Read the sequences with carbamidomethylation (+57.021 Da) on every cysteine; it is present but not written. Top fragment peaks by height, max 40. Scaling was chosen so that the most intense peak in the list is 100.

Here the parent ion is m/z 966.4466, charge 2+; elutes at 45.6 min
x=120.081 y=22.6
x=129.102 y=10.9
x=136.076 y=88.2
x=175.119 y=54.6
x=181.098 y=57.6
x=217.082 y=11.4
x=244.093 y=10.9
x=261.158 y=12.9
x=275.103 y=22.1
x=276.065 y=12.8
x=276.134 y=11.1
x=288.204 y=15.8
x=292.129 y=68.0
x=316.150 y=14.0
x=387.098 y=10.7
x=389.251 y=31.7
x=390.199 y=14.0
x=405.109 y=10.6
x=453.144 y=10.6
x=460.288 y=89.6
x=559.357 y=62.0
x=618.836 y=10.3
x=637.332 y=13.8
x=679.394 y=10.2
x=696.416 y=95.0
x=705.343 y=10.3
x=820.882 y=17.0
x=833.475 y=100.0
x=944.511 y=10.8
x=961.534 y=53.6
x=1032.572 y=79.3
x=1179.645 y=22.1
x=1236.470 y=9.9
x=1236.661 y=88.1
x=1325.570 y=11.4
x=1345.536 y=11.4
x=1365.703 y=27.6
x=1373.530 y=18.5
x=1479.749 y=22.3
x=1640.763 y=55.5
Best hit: YQCN(deam)EGFAQHHVATIR - very high
PTMs: deamidation on N4 | Formula: C83H122N26O26S | Monoisotopic mass: 1930.8744 Da | Precursor mass error: +2.2 ppm | Intensity explained: 85% | Protein: Neurocan core protein (NCAN, O14594) | Position in protein: 1242-1257 | Organism: Homo sapiens | Neutral mass: 1930.879 Da
Interpreted peaks:
x=120.081 y=22.6 <immonium F>
x=129.102 y=10.9 <?>
x=136.076 y=88.2 <immonium Y>
x=175.119 y=54.6 <y1>
x=181.098 y=57.6 <?>
x=217.082 y=11.4 <?>
x=244.093 y=10.9 <?>
x=261.158 y=12.9 <?>
x=275.103 y=22.1 <b2-NH3>
x=276.065 y=12.8 <int CN(deam)>
x=276.134 y=11.1 <int GFA>
x=288.204 y=15.8 <y2>
x=292.129 y=68.0 <b2>
x=316.150 y=14.0 <?>
x=387.098 y=10.7 <int CN(deam)E-H2O>
x=389.251 y=31.7 <y3>
x=390.199 y=14.0 <?>
x=405.109 y=10.6 <int CN(deam)E>
x=453.144 y=10.6 <?>
x=460.288 y=89.6 <y4>
x=559.357 y=62.0 <y5>
x=618.836 y=10.3 <y11++>
x=637.332 y=13.8 <?>
x=679.394 y=10.2 <y6-NH3>
x=696.416 y=95.0 <y6>
x=705.343 y=10.3 <?>
x=820.882 y=17.0 <y14++>
x=833.475 y=100.0 <y7>
x=944.511 y=10.8 <y8-NH3>
x=961.534 y=53.6 <y8>
x=1032.572 y=79.3 <y9>
x=1179.645 y=22.1 <y10>
x=1236.470 y=9.9 <b10>
x=1236.661 y=88.1 <y11>
x=1325.570 y=11.4 <?>
x=1345.536 y=11.4 <a11>
x=1365.703 y=27.6 <y12>
x=1373.530 y=18.5 <b11>
x=1479.749 y=22.3 <?>
x=1640.763 y=55.5 <y14>

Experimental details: Sample from Homo sapiens. The sample: clinical group: histologically normal; time: fetal; material: brain; extract: basic reversed-phase peptide fractionation; method: basic reversed-phase fractionation, LTQ Orbitrap Elite; fraction: 01. Protease for the digest: trypsin. The experiment used HCD for fragmentation.